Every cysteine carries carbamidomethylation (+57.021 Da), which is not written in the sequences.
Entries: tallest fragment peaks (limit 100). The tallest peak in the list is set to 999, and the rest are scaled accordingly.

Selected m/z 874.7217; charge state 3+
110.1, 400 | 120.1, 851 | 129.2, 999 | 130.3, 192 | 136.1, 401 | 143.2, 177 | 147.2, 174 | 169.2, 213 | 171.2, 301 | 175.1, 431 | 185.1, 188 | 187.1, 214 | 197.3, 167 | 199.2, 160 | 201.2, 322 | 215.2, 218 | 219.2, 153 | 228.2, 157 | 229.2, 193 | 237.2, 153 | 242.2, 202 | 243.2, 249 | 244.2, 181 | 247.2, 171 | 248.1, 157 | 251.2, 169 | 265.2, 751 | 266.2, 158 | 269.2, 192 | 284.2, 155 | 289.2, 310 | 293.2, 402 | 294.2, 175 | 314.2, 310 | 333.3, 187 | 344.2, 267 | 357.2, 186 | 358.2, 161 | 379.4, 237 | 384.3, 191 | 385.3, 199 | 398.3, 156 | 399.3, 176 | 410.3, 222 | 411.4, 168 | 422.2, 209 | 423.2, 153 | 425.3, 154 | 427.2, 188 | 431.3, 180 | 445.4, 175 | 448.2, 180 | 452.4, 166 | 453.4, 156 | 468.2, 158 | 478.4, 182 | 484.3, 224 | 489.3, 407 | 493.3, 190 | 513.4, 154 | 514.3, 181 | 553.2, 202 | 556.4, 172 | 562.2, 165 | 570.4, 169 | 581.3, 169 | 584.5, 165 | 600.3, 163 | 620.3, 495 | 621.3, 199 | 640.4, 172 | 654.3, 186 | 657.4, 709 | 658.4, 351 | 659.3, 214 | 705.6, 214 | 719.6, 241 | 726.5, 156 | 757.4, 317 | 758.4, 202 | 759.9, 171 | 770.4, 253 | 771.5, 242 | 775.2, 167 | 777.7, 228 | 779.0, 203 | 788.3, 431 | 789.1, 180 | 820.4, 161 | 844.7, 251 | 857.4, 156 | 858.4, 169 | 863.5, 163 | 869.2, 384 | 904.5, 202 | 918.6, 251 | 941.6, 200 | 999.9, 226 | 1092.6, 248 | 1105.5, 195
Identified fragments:
* 175.1 = y1
* 289.2 = y2
* 489.3 = y4
* 620.3 = y5
* 757.4 = y6
* 904.5 = y7
* 719.6 = y12++
* 844.7 = y14++
* 293.2 = b2
* 788.3 = b6
* 759.9 = b12++
* 422.2 = b3-H2O
* 493.3 = b4-H2O
* 265.2 = a2
* 110.1 = H immonium
* 120.1 = F immonium
* 136.1 = Y immonium
* 621.3 = y5 isotope
* 758.4 = y6 isotope
* 789.1 = b6 isotope
Best candidate: EYFANYFLHMSDVTFHMAENR
Estimated probability: 99%
Modifications: none
Calculated mass: 2621.1468 Da
Precursor mass error: -1.3 ppm
Explained intensity: 29%
Bonds covered: 11 of 20
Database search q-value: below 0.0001
Precursor neutral mass: 2621.143 Da

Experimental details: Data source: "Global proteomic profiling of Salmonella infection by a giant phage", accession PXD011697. Experimental condition: organism: Salmonella enterica serovar Typhimurium; material: cells; medium: M9CA medium with glucose. Digestion protease: trypsin. Mass spectrometer: Orbitrap Fusion Lumos. The fragment scans are low resolution (about ±0.5 m/z).